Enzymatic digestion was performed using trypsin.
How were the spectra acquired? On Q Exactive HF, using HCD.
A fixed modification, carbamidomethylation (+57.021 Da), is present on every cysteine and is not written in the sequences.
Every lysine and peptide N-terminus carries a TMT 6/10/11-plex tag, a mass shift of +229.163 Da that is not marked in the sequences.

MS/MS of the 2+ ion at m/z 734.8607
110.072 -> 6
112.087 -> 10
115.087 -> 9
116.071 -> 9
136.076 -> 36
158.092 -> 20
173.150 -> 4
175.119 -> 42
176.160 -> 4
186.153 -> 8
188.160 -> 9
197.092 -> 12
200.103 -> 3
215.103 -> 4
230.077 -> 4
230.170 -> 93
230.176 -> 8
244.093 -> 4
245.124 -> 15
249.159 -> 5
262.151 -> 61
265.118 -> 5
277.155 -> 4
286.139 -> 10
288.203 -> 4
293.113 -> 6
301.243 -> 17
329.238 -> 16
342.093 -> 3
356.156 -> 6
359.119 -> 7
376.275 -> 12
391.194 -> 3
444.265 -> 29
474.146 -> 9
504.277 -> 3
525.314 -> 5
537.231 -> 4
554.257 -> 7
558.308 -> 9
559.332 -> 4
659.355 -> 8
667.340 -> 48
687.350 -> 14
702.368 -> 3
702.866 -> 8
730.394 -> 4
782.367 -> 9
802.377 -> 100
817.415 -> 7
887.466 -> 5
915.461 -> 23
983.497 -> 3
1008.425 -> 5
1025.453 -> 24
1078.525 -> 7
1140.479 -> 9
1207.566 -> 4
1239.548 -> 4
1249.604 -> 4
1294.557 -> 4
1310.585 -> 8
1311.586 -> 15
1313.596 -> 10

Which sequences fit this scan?
VDNEDIYESR
Match probability: 99%

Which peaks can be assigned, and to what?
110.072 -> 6 ?
112.087 -> 10 immonium R-17
115.087 -> 9 ?
116.071 -> 9 ?
136.076 -> 36 immonium Y
158.092 -> 20 y1-17
173.150 -> 4 ?
175.119 -> 42 y1
176.160 -> 4 ?
186.153 -> 8 ?
188.160 -> 9 ?
197.092 -> 12 ?
200.103 -> 3 ?
215.103 -> 4 ?
230.077 -> 4 int. DN
230.170 -> 93 cleaved tag
230.176 -> 8 ?
244.093 -> 4 int. NE
245.124 -> 15 y2-17
249.159 -> 5 int. IY-28
262.151 -> 61 y2
265.118 -> 5 int. YE-28
277.155 -> 4 int. IY
286.139 -> 10 ?
288.203 -> 4 ?
293.113 -> 6 int. YE
301.243 -> 17 a1
329.238 -> 16 b1
342.093 -> 3 ?
356.156 -> 6 ?
359.119 -> 7 int. DNE
376.275 -> 12 ?
391.194 -> 3 y3
444.265 -> 29 b2
474.146 -> 9 int. DNED
504.277 -> 3 ?
525.314 -> 5 ?
537.231 -> 4 y4-17
554.257 -> 7 y4
558.308 -> 9 b3
559.332 -> 4 ?
659.355 -> 8 a4
667.340 -> 48 y5
687.350 -> 14 b4
702.368 -> 3 ?
702.866 -> 8 ?
730.394 -> 4 ?
782.367 -> 9 y6
802.377 -> 100 b5
817.415 -> 7 ?
887.466 -> 5 a6
915.461 -> 23 b6
983.497 -> 3 ?
1008.425 -> 5 y8-17
1025.453 -> 24 y8
1078.525 -> 7 b7
1140.479 -> 9 y9
1207.566 -> 4 b8
1239.548 -> 4 ?
1249.604 -> 4 ?
1294.557 -> 4 ?
1310.585 -> 8 ?
1311.586 -> 15 ?
1313.596 -> 10 ?

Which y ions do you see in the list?
y1, y2, y3, y4, y5, y6, y8 and y9.